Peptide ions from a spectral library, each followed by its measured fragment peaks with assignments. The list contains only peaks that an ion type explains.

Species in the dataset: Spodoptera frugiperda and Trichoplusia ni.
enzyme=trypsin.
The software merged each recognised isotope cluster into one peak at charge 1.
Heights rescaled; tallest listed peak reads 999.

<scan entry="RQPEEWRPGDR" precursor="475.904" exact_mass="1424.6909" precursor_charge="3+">
<mass>159.09 175.12 285.17 444.22 458.22 511.26 635.31 640.30 786.40 982.48 1141.54 1251.58 1425.70</mass>
<rel>18 58 19 64 16 18 35 91 189 26 65 121 999</rel>
<label>"immonium W" "y1" "b2" "y4" "y7(2+)" "b4" "y10(2+)" "b5" "y6" "b7" "y9" "b10" "prec"</label>
</scan>
Assignment confidence: 99%

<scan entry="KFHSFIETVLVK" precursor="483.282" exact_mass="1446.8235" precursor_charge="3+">
<mass>120.08 129.10 130.09 147.11 246.18 314.21 359.27 380.71 390.20 443.25 458.33 495.76 536.29 559.38 619.34 629.32 630.31 647.33 670.41 688.43 743.40 801.51</mass>
<rel>573 329 192 485 177 129 377 117 144 154 97 131 103 571 429 93 143 288 138 999 108 189</rel>
<label>"immonium F" "y1-H2O" "y1-NH3" "y1" "y2" "internal TVL" "y3" "b6(2+)" "internal FIE" "internal IETV" "y4" "b8(2+)" "b9-H2O(2+)" "y5" "a5" "b5-H2O" "b5-NH3" "b5" "y6-H2O" "y6" "b6-NH3" "y7"</label>
</scan>
Assignment confidence: 99%

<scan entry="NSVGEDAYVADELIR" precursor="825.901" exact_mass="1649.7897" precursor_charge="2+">
<mass>136.08 157.10 159.11 174.09 175.12 184.07 187.07 187.11 202.08 283.14 284.13 286.14 301.15 302.10 316.11 350.14 358.17 373.14 401.17 401.29 530.33 645.36 716.40 815.46 978.53 1049.56 1146.57 1164.59 1293.63 1332.65 1350.65 1449.72</mass>
<rel>15 12 20 71 77 57 25 15 138 96 24 15 95 26 15 14 22 20 19 47 163 59 246 290 333 306 13 307 144 61 999 121</rel>
<label>"immonium Y" "internal VG" "internal SV-CO" "a2" "y1" "b2-H2O" "internal GE" "internal SV" "b2" "b3-H2O" "b3-NH3" "internal VGE" "b3" "internal GED" "internal EDA" "internal DAY" "b4" "internal GEDA" "internal VGED" "y3" "y4" "y5" "y6" "y7" "y8" "y9" "y10-H2O" "y10" "y11" "y12-H2O" "y12" "y13"</label>
</scan>
Assignment confidence: 99%